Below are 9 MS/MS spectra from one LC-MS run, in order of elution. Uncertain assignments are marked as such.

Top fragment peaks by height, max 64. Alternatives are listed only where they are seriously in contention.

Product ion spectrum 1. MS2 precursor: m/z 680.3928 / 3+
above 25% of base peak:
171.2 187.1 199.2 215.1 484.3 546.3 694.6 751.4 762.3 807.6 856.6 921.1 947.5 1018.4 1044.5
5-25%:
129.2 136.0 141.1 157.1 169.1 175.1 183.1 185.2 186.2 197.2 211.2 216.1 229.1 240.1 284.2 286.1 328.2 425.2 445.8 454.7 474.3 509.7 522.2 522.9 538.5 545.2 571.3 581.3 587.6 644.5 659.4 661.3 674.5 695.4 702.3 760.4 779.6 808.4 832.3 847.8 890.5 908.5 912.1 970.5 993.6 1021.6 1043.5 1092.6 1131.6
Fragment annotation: 175.1 y1; 546.3 y5; 661.3 y6; 762.3 y7; 947.5 y8; 474.3 y8^2; 1018.4 y9; 509.7 y9^2; 1131.6 y10; 484.3 b4; 581.3 b5; 807.6 b7; 908.5 b8; 1021.6 b9; 1092.6 b10; 157.1 y1-H2O; 890.5 b8-H2O; 674.5 parent-H2O^3; 808.4 b7+i
Leading candidate: RVVEPLITLAK(+57.02)TDSVANR
Confidence in the match: 75%
Also possible: other 25%

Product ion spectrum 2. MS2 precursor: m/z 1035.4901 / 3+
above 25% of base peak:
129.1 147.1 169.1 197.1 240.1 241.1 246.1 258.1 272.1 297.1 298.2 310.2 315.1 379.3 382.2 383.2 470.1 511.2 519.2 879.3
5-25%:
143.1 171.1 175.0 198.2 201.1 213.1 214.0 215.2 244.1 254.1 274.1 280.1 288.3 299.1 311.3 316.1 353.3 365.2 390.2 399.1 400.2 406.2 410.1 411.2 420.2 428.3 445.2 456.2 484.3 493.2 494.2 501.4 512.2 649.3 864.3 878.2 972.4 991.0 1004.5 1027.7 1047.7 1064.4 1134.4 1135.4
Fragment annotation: no assignments
Leading candidate: none found

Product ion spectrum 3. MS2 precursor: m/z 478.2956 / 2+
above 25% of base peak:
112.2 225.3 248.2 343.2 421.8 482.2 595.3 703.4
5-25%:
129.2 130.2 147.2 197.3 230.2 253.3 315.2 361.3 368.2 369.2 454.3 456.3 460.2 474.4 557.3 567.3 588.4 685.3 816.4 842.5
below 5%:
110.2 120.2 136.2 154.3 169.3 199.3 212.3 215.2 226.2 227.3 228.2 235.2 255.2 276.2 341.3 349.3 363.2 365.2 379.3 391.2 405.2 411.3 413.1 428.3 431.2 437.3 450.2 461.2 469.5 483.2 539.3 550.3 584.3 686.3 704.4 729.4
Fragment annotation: no assignments
Leading candidate: no confident match

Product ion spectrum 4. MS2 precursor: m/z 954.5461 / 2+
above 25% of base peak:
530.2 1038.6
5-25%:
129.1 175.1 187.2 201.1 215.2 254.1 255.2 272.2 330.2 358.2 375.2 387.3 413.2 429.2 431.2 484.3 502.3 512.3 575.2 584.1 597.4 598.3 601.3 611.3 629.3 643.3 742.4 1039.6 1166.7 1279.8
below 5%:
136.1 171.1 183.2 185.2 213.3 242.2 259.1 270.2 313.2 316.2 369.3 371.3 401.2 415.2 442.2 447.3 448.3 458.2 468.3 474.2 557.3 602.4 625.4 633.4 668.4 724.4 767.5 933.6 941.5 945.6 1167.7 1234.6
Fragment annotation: 175.1 y1; 371.3 y3; 484.3 y4; 597.4 y5; 941.5 y9; 1038.6 y10; 1166.7 y11; 584.1 y11^2; 1279.8 y12; 201.1 b2; 415.2 b4; 530.2 b5; 629.3 b6; 742.4 b7; 183.2 b2-H2O; 512.3 b5-H2O; 611.3 b6-H2O; 724.4 b7-H2O; 387.3 a4; 502.3 a5; 601.3 a6; 254.1 b3-H2O or y2-H2O; 272.2 b3 or y2; 945.6 parent-H2O^2; 598.3 y5+i; 1039.6 y10+i; 1167.7 y11+i
Leading candidate: VTAE(+14.02)DVLKPGTADILVPR
Confidence in the match: 75%
Also possible: VTAED(+14.02)VLKPGTADILVPR 10%; other 15%
These differ only in where the modification sits.

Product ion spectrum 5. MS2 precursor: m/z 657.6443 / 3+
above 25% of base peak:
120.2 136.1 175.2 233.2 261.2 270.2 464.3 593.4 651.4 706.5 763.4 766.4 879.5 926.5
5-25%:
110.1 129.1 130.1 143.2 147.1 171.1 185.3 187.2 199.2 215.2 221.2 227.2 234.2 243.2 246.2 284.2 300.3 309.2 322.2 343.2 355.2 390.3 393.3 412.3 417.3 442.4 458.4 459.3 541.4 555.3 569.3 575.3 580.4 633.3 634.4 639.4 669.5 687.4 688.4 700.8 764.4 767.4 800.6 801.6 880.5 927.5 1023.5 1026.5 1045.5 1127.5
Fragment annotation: 175.2 y1; 322.2 y2; 393.3 y3; 464.3 y4; 593.4 y5; 706.5 y6; 763.4 y7; 926.5 y8; 669.5 y12^2; 261.2 b2; 390.3 b3; 634.4 b5; 459.3 b8^2; 1045.5 b9; 633.3 b11^2; 575.3 y5-H2O; 243.2 b2-H2O; 233.2 a2; 120.2 Imm-F; 136.1 Imm-Y; 764.4 y7+i; 927.5 y8+i
Leading candidate: FIEQ(+0.98)DPEGQYGLEAAFR
Confidence in the match: 65%
Also possible: FIEQDPEGQ(+0.98)YGLEAAFR 25%
These differ only in where the modification sits.

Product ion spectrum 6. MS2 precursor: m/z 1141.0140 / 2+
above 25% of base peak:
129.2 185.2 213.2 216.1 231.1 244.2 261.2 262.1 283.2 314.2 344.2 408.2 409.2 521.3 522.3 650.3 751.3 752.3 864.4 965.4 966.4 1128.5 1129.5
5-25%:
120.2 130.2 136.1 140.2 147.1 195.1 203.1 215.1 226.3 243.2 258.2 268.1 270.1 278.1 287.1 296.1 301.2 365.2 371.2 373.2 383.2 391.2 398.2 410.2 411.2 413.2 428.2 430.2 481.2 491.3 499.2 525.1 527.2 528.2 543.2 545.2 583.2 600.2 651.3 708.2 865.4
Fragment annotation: 147.1 y1; 261.2 y2; 408.2 y3; 521.3 y4; 650.3 y5; 751.3 y6; 864.4 y7; 965.4 y8; 1128.5 y9; 231.1 b2; 129.2 y1-H2O; 243.2 y2-H2O; 391.2 y3-NH3; 213.2 b2-H2O; 314.2 b3-H2O; 428.2 b4-H2O; 543.2 b5-H2O; 600.2 b6-H2O; 203.1 a2; 120.2 Imm-F; 136.1 Imm-Y; 409.2 y3+i; 522.3 y4+i; 651.3 y5+i; 752.3 y6+i
Leading candidate: ETTNN(+0.98)GQEDYYTITELFNK
Confidence in the match: 75%
Also possible: ETTNNGQ(+0.98)EDYYTITELFNK 15%
These differ only in where the modification sits.

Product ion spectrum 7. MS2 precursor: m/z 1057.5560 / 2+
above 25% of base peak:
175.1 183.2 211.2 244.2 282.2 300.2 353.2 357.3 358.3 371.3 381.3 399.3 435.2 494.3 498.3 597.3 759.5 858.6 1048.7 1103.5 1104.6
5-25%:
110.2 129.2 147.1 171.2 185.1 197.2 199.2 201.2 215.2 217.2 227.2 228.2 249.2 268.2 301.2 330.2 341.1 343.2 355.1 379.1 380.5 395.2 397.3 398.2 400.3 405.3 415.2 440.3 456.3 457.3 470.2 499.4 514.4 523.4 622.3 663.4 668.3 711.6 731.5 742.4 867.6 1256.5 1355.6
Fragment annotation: 175.1 y1; 435.2 y3; 663.4 y5; 1256.5 y10; 1355.6 y11; 867.6 y14^2; 211.2 b2; 282.2 b3; 381.3 b4; 494.3 b5; 622.3 b6; 759.5 b7; 858.6 b8; 742.4 b7-NH3; 183.2 a2; 731.5 a7; 1048.7 parent-H2O^2; 110.2 Imm-H
Leading candidate: (+26.02)-IAAVLQHVNSNYDIDLFR
Confidence in the match: 85%
Also possible: other 15%

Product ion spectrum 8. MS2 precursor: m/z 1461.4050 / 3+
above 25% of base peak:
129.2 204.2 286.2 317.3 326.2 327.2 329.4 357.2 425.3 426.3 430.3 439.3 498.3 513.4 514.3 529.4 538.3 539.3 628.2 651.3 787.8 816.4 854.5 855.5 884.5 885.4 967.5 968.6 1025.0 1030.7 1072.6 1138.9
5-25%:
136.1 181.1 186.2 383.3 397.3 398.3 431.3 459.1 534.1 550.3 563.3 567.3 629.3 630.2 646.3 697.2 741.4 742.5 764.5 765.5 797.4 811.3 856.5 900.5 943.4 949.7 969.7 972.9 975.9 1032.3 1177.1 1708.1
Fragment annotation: 204.2 y2; 317.3 y3; 430.3 y4; 529.4 y5; 854.5 y8; 967.5 y9; 286.2 b2; 357.2 b3; 900.5 b8; 1072.6 b10; 884.5 b16^2; 1138.9 b30^3; 129.2 y1-H2O; 186.2 y2-H2O; 1032.3 b19-H2O^2; 329.4 a3; 949.7 y9-H2O or b25^3; 136.1 Imm-Y; 431.3 y4+i; 855.5 y8+i; 968.6 y9+i
Leading candidate: ERAPYAVIGDATEEQHLSLHDNHFDNQPIDLPLDVLLGK with an M+2 precursor
Confidence in the match: 65%
Also possible: ERAPYAVIGDATEEQHLSLHDNHFDN(+0.98)QPIDLPLDVLLGK with an M+1 precursor 10%; ERAPYAVIGDATEEQHLSLHDN(+0.98)HFDNQPIDLPLDVLLGK with an M+1 precursor 10%; other 15%
The extra dalton could be deamidation or an isotope peak.

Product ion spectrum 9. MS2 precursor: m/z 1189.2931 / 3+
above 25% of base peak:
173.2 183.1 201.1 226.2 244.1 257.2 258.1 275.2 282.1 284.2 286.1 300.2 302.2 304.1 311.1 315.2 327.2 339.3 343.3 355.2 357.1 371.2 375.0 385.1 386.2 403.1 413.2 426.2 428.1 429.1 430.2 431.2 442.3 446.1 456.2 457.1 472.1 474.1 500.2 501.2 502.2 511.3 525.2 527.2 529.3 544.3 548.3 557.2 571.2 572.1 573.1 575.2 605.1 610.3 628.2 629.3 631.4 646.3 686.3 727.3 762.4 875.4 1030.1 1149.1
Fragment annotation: 544.3 y5; 631.4 y6; 762.4 y7; 875.4 y8; 1149.1 y21^2; 201.1 b2; 300.2 b3; 646.3 b7; 173.2 a2; 431.2 y4 or b4
Leading candidate: VTVMASGVPAGLGEPVFDRLDADIAHALMSINAVK with an M+1 precursor
Confidence in the match: 90%
Also possible: none

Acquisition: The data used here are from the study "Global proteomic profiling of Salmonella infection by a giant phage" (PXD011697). The sample was obtained from Salmonella phage SPN3US. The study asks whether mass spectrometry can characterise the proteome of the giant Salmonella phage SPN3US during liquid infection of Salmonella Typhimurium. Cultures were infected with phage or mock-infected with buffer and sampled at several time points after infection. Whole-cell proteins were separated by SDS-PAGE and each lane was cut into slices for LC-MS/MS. Conditions of this sample: material: cells; medium: M9CA medium with glucose. The proteins had been digested by trypsin. Source instrument: Orbitrap Fusion Lumos. MS2 resolution: low (0.5 m/z tolerance).